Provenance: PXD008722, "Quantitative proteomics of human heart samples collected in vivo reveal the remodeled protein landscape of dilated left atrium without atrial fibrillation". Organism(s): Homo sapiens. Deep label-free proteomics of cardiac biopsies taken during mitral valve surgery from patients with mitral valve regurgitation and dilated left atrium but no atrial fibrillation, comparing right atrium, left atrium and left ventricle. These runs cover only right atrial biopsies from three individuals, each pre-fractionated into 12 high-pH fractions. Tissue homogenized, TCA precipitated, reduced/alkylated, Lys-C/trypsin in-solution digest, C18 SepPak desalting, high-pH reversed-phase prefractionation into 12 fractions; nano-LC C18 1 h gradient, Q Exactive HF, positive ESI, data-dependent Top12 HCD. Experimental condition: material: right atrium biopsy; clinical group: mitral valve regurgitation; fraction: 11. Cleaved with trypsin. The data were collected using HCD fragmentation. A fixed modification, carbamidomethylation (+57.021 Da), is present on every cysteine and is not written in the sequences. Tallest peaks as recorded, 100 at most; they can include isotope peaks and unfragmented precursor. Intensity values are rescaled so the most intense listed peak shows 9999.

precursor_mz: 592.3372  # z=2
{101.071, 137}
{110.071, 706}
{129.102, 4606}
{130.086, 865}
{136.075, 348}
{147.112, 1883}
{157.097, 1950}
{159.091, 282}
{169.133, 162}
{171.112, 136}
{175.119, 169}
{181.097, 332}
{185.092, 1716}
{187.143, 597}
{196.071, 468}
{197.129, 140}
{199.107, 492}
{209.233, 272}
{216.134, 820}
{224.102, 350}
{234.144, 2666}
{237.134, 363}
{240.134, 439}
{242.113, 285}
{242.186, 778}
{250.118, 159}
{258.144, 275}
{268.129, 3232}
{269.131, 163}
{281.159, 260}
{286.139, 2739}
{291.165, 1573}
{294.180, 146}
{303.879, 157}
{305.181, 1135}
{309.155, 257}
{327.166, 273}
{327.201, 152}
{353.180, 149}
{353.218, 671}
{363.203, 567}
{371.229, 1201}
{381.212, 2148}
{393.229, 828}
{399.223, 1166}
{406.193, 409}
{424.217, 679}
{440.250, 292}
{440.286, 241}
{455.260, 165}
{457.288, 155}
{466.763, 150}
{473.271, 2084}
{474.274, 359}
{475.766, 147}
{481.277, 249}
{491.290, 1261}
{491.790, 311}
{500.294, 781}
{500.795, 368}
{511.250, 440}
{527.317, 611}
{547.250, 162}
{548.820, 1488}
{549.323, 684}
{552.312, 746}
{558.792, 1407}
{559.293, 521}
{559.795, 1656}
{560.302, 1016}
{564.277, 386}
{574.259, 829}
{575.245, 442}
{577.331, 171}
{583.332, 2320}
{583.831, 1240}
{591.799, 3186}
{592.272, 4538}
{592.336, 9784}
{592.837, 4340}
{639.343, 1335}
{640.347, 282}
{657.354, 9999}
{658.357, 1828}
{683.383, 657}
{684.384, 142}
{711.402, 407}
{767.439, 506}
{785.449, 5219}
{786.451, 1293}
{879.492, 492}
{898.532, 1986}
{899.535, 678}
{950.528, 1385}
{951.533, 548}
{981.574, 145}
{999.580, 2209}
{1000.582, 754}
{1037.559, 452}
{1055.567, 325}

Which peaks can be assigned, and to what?
657.354 is y7, 592.336 is precursor^2+, 785.449 is y8, 129.102 is y1-H2O, 592.837 is precursor^2+ iso1, 268.129 is b3-H2O, 286.139 is b3, 234.144 is y2, 583.332 is precursor-H2O^2+, 999.580 is y10, 381.212 is b4-H2O, 473.271 is y5, 898.532 is y9, 157.097 is a2, 147.112 is y1, 658.357 is y7 iso1, 185.092 is b2, 548.820 is y11^2+, 950.528 is b10, 639.343 is y7-H2O, 786.451 is y8 iso1, 491.290 is y10-H2O^2+, 583.831 is precursor-H2O^2+ iso1, 371.229 is a4, 399.223 is b4, 305.181 is y3, 130.086 is y1-NH3, 393.229 is y8^2+, 216.134 is y2-H2O, 500.294 is y10^2+, 242.186 is internal IK, 1000.582 is y10 iso1, 549.323 is y11^2+ iso1, 424.217 is internal PSPAA, 899.535 is y9 iso1, 527.317 is b5, 951.533 is b10 iso1, 767.439 is y8-H2O, 199.107 is internal PT, 879.492 is b9, 1037.559 is b11, 511.250 is internal PSPAAS, 240.134 is internal PAA, 711.402 is b7, 500.795 is y10^2+ iso1, 474.274 is y5 iso1, 181.097 is internal PT-H2O, 491.790 is y10-H2O^2+ iso1, 440.250 is b9^2+, 640.347 is y7-H2O iso1, 258.144 is a3, 327.166 is internal SPAA, 440.286 is internal PTIK, 455.260 is y5-H2O, 269.131 is b3-H2O iso1, 466.763 is b10-H2O^2+, 353.180 is internal PSPA, 475.766 is b10^2+, 981.574 is y10-H2O, 171.112 is internal PT-CO

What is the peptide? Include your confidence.
SPTIKPSPAASK, probability 0.99

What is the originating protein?
Thioredoxin-dependent peroxide reductase, mitochondrial (PRDX3, P30048), residues 237 to 248.

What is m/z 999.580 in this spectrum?
That's y10 at m/z 999.580, in other words the last 10 residues (TIKPSPAASK), charge 1+.

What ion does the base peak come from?
At m/z 657.354: y7, corresponding to the last 7 residues (PSPAASK), charge 1+.

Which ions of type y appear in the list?
y1, y2, y3, y5, y7, y8, y9, y10 and y11.